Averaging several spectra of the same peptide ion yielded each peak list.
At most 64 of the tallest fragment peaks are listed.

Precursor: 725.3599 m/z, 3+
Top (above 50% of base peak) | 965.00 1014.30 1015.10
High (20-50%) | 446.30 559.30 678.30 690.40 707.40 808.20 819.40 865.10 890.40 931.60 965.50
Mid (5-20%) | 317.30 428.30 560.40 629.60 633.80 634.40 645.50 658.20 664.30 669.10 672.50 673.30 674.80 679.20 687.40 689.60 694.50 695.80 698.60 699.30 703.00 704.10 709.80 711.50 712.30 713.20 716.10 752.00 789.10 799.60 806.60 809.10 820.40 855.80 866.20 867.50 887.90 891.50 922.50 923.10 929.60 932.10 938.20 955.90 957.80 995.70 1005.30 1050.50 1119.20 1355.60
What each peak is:
* 317.30 = y3+
* 446.30 = y4+
* 559.30 = y5+
* 672.50 = y6+
* 819.40 = y7+
* 890.40 = y8+
* 806.60 = y14++
* 887.90 = y15++
* 931.60 = y16++
* 995.70 = y17++
* 1050.50 = b9+
* 1355.60 = b12+
* 752.00 = b13++
* 808.20 = b14++
* 865.10 = b15++
* 929.60 = b16++
* 965.00 = b17++
* 1014.30 = b18++
* 428.30 = y4-H2O+
* 633.80 = b11-H2O++
* 799.60 = b14-H2O++
* 855.80 = b15-H2O++
* 955.90 = b17-H2O++
* 678.30 = b6+ or b12++
* 922.50 = b8+ or y16-H2O++
* 560.40 = y5+ isotope
* 820.40 = y7+ isotope
* 891.50 = y8+ isotope
Shortlist:
1. AIQSYDDEQSFAFLLEAVK [confident, 99%]
Modified residues: none | Chemical formula: C99H148N22O33 | Intensity explained: 54% | Backbone bonds with an ion: 13 of 18 | Protein: Eukaryotic translation initiation factor 3 subunit M (eif3m, Q09722) | Residues: 183-201 | Stretches of unproven order: A1-I2, D6-Q9, S10-F11

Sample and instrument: The biological material was derived from Schizosaccharomyces pombe. The peptide ions were fragmented by CID. Expect fragment mass errors of up to 0.5 m/z.